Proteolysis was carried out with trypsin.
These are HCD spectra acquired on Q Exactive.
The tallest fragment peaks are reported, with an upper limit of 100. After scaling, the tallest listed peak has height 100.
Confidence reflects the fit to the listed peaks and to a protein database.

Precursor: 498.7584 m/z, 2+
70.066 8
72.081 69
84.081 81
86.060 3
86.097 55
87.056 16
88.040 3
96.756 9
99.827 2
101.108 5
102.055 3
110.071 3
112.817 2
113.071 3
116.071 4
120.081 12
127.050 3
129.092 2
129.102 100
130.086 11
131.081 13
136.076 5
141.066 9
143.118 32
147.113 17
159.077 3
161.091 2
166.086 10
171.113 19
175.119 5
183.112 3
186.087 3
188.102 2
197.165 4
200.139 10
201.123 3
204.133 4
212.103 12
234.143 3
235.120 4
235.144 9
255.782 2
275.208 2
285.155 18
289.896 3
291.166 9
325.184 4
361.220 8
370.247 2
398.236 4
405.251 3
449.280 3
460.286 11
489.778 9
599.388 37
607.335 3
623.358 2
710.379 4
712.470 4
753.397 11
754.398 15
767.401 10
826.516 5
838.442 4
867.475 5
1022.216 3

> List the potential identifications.
GTAGSYVSVR (prob. 99%)

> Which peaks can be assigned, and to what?
72.081: Imm-V; 131.081: a2; 136.076: Imm-Y; 141.066: b2-H2O; 159.077: b2; 175.119: y1; 212.103: b3-H2O; 361.220: y3; 460.286: y4; 623.358: y5; 710.379: y6; 767.401: y7; 838.442: y8

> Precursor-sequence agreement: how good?
Error -1.4 ppm vs. calculated m/z 498.7591.